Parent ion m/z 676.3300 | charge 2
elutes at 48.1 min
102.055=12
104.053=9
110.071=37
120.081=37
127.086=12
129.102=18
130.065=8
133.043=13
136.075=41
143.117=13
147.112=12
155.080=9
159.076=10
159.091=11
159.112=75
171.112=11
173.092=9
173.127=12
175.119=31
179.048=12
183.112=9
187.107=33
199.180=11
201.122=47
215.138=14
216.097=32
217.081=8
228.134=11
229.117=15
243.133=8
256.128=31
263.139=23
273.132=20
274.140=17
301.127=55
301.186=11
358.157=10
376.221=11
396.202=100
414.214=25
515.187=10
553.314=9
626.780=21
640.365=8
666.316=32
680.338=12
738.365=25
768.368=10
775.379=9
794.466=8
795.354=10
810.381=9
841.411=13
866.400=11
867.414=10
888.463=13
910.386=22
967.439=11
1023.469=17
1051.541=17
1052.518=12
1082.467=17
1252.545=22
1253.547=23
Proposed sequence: SAGLIDDNDLYR [90%]
Monoisotopic mass: 1350.6416 Da
Precursor mass error: +2.9 ppm
Explained intensity: 14%
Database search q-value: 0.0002
From protein: Ubiquitin-conjugating enzyme E2 G1 (UBE2G1, P62253)
Location: 26-37
Cleavage: one end was not made by the enzyme
Residues whose order the peaks leave open: S1-A2, N8-Y11
Peak annotations:
102.055=12 (?)
104.053=9 (?)
110.071=37 (?)
120.081=37 (?)
127.086=12 (?)
129.102=18 (?)
130.065=8 (?)
133.043=13 (?)
136.075=41 (Y immonium)
143.117=13 (?)
147.112=12 (?)
155.080=9 (?)
159.076=10 (b2)
159.091=11 (?)
159.112=75 (?)
171.112=11 (?)
173.092=9 (?)
173.127=12 (?)
175.119=31 (y1)
179.048=12 (?)
183.112=9 (?)
187.107=33 (?)
199.180=11 (?)
201.122=47 (?)
215.138=14 (?)
216.097=32 (b3)
217.081=8 (?)
228.134=11 (?)
229.117=15 (?)
243.133=8 (?)
256.128=31 (?)
263.139=23 (?)
273.132=20 (?)
274.140=17 (?)
301.127=55 (?)
301.186=11 (?)
358.157=10 (?)
376.221=11 (?)
396.202=100 (?)
414.214=25 (?)
515.187=10 (?)
553.314=9 (?)
626.780=21 (?)
640.365=8 (?)
666.316=32 (?)
680.338=12 (y5)
738.365=25 (?)
768.368=10 (?)
775.379=9 (?)
794.466=8 (?)
795.354=10 (y6)
810.381=9 (?)
841.411=13 (?)
866.400=11 (?)
867.414=10 (?)
888.463=13 (?)
910.386=22 (y7)
967.439=11 (?)
1023.469=17 (y8)
1051.541=17 (?)
1052.518=12 (?)
1082.467=17 (?)
1252.545=22 (?)
1253.547=23 (?)

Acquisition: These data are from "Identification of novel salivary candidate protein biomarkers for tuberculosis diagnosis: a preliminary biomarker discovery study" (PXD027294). This sample is of Homo sapiens origin. Saliva from people presenting with symptoms suggestive of tuberculosis was profiled by label-free shotgun proteomics to find candidate diagnostic protein biomarkers. Eleven confirmed TB cases were age-matched with eleven patients with other respiratory diseases, and pooled TB and non-TB samples were also run. Conditions of this sample: material: saliva. Peptides were generated by digestion with trypsin. The fragmentation method was HCD, and the measurements were made on Q Exactive.